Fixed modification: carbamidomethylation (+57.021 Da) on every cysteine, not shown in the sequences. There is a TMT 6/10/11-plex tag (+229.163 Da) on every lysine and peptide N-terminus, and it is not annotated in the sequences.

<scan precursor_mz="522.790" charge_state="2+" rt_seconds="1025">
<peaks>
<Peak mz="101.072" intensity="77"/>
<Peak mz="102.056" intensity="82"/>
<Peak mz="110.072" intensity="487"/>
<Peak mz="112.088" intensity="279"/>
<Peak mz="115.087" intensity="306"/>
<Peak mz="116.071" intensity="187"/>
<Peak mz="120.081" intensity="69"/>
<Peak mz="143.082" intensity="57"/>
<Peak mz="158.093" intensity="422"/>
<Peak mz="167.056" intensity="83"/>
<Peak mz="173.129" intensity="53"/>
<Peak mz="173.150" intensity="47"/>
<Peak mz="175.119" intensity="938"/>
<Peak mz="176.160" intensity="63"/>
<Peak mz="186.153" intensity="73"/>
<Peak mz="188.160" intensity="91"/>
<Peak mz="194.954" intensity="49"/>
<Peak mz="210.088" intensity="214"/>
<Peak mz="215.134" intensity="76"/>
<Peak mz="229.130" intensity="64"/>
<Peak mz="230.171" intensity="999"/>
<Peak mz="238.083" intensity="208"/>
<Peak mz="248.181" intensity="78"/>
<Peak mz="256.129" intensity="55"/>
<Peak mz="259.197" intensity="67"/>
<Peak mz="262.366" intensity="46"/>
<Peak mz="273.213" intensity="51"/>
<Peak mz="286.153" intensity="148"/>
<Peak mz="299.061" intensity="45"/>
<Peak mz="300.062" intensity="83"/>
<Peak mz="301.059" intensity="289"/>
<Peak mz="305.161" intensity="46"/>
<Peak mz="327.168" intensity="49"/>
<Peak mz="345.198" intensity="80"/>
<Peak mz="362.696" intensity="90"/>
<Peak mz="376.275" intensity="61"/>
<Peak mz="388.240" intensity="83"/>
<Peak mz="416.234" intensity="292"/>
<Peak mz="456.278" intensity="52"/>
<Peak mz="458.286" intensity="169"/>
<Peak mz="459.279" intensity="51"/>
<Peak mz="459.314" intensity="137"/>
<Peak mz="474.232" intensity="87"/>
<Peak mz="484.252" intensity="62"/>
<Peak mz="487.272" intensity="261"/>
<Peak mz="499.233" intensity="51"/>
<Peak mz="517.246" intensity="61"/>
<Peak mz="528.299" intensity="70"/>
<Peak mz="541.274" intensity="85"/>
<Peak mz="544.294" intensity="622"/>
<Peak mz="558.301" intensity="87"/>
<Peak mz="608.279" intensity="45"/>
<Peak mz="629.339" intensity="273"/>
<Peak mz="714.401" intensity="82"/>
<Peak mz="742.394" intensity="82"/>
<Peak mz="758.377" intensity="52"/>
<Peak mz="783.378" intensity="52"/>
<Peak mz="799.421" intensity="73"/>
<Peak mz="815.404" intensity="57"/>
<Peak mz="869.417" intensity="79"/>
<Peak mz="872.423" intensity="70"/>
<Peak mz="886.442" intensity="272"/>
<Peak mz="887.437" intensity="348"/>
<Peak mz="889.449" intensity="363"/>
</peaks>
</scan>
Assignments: 102.056 [immonium E] | 112.088 [immonium R-NH3] | 158.093 [y1-NH3] | 175.119 [y1] | 229.130 [y2-NH3] | 230.171 [intact tag] | 256.129 [int. GPT] | 259.197 [a1] | 286.153 [y3-NH3] | 327.168 [int. AGPT] | 388.240 [a2] | 416.234 [b2] | 459.279 [a3] | 484.252 [y5-NH3] | 487.272 [b3] | 541.274 [y6-NH3] | 544.294 [b4] | 558.301 [y6] | 629.339 [y7] | 714.401 [a6] | 742.394 [b6] | 758.377 [y8] | 799.421 [b7]
Rank 1: GEAGPTGAR
Conf.: 0.99
Elemental formula: C40[13C]4H74N13[15N]O15; Calculated mass: 1043.5563 Da; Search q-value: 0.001; Order taken from the database: P5-T6

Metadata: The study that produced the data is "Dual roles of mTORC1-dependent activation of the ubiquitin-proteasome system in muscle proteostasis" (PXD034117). The sample comes from Mus musculus. The sample: material: skeletal muscle. Protein digestion was performed with trypsin. The instrument in this experiment was Q Exactive HF.